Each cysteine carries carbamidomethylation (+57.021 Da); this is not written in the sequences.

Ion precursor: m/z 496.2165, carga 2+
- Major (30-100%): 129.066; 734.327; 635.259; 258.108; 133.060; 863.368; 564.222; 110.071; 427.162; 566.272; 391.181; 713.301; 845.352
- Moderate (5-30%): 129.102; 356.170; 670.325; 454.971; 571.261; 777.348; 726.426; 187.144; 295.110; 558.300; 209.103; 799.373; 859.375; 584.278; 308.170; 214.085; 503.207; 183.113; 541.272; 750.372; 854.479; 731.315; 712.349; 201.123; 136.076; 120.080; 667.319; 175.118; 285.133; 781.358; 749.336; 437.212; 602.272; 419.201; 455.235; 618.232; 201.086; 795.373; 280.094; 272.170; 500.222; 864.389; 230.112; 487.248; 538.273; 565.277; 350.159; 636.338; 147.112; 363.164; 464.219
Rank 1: GAEVAHFM[Oxidation]N
Probability correct: 0.99
Formula: C42H62N12O14S | Calculated monoisotopic mass: 990.4229 Da | Explained intensity: 62% | Bonds covered: 7 of 8 | Source protein: 5'-nucleotidase (NT5E, P21589) | Residues: 98-106 | Neutral mass: 990.418 Da | Order not fixed by the main ion series: G1-A2
Fragment ions:
129.066  b2
734.327  y6
635.259  y5
258.108  b3
133.060  y1
863.368  y7
564.222  y4
110.071  imm(H)
427.162  y3
845.352  y7-H2O
356.170  internal AHF
670.325  y6-CH4SO
571.261  y5-CH4SO
295.110  internal FM[Oxidation]
209.103  internal AH
799.373  y7-CH4SO
859.375  b8
308.170  internal VAH
503.207  internal AHFM[Oxidation]
120.080  imm(F)
285.133  internal HF
437.212  internal EVAH
618.232  y5-NH3
201.086  internal AE
795.373  b8-CH4SO
280.094  y2
500.222  y4-CH4SO
230.112  a3
565.277  b6
363.164  y3-CH4SO
464.219  p-CH4SO^2

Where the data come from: Organism of origin: Homo sapiens. The fragments were produced by HCD.